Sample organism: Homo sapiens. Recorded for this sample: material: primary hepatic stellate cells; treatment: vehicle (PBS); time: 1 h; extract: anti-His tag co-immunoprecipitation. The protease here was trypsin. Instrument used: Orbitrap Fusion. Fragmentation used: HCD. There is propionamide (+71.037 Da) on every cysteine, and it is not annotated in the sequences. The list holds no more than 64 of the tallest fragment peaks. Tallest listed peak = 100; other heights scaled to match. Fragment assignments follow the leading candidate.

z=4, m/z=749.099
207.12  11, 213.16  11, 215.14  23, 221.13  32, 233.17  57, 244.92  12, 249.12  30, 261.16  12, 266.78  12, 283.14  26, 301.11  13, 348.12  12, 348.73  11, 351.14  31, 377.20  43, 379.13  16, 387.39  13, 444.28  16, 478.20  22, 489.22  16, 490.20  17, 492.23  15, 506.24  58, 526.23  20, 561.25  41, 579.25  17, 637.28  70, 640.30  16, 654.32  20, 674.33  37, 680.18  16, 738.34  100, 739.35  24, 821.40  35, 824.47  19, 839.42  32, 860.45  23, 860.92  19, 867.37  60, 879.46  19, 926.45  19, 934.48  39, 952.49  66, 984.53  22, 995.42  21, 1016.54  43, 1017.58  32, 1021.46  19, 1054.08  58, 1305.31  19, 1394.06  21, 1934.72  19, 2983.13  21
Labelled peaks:
  215.14 int. TI
  233.17 a2
  261.16 b2
  283.14 int. PGQ
  377.20 y3
  379.13 int. SN[Ammonia-loss]GH
  489.22 y4-NH3
  506.24 y4
  526.23 int. PGQQD
  637.28 y5
  654.32 int. PGQQDK
  738.34 y6
  739.35 b14^2
  821.40 b8-H2O
  860.92 b16^2
  867.37 y7
  926.45 b17^2
  934.48 b9-H2O
  952.49 b9
  995.42 y8
  1021.46 y17^2
Likeliest peptide: FLSN[Ammonia-loss]GHVTIPGQQDKDMFQETMEAMR - very low, 35%; something else - medium, 65%
Neutral mass: 2992.367 Da